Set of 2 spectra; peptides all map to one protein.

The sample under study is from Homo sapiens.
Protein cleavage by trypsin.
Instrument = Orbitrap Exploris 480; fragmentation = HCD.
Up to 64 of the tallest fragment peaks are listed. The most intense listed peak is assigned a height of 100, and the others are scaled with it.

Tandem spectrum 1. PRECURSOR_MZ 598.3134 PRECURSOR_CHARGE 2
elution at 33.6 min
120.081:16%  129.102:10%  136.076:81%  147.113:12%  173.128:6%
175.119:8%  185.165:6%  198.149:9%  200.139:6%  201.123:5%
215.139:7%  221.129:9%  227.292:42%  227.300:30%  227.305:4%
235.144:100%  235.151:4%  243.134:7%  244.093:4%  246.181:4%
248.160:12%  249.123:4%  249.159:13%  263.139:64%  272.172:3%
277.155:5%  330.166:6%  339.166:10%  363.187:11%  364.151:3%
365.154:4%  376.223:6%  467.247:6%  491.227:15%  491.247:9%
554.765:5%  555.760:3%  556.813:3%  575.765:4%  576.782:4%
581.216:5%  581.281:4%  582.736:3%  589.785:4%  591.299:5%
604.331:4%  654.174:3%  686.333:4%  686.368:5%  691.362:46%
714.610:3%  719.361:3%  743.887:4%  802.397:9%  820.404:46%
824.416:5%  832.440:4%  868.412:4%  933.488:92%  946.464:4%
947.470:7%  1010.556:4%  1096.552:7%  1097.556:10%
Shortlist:
1. VYLESLQDTK (confidence 0.99)
What each peak is: 129.102 (y1-H2O+); 136.076 (immonium Y); 147.113 (y1+); 173.128 (internal SL-CO); 201.123 (internal SL); 215.139 (internal LE-CO); 235.144 (a2+); 243.134 (internal LE); 244.093 (internal QD); 248.160 (y2+); 249.159 (internal YL-CO); 263.139 (b2+); 277.155 (internal YL); 330.166 (internal LES); 363.187 (y3+); 376.223 (b3+); 467.247 (y8++); 491.247 (y4+); 604.331 (y5+); 691.362 (y6+); 802.397 (y7-H2O+); 820.404 (y7+); 933.488 (y8+); 1096.552 (y9+)

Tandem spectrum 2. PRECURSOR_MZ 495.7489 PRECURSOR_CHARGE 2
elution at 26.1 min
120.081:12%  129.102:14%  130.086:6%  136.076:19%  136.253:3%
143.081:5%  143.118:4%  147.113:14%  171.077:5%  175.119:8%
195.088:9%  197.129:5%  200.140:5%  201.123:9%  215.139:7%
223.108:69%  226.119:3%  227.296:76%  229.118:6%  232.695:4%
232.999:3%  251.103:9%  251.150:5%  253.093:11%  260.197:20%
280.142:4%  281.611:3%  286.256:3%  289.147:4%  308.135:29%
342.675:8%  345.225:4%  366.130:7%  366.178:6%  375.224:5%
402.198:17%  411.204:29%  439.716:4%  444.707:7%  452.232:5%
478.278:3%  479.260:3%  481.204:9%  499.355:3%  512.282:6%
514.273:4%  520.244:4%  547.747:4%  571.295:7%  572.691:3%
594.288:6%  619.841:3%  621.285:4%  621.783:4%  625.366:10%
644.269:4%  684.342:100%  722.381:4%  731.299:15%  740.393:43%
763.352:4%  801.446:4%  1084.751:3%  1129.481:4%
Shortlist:
1. SYDLHDLK (confidence 0.99)
What each peak is: 129.102 (y1-H2O+); 130.086 (y1-NH3+); 136.076 (immonium Y); 147.113 (y1+); 223.108 (a2+); 251.103 (b2+); 260.197 (y2+); 366.130 (b3+); 366.178 (internal DLH); 375.224 (y3+); 452.232 (y7++); 479.260 (internal LHDL); 481.204 (internal DLHD); 512.282 (y4+); 625.366 (y5+); 722.381 (y6-H2O+); 731.299 (b6+); 740.393 (y6+)

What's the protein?
Apolipoprotein B-100 (APOB, P04114).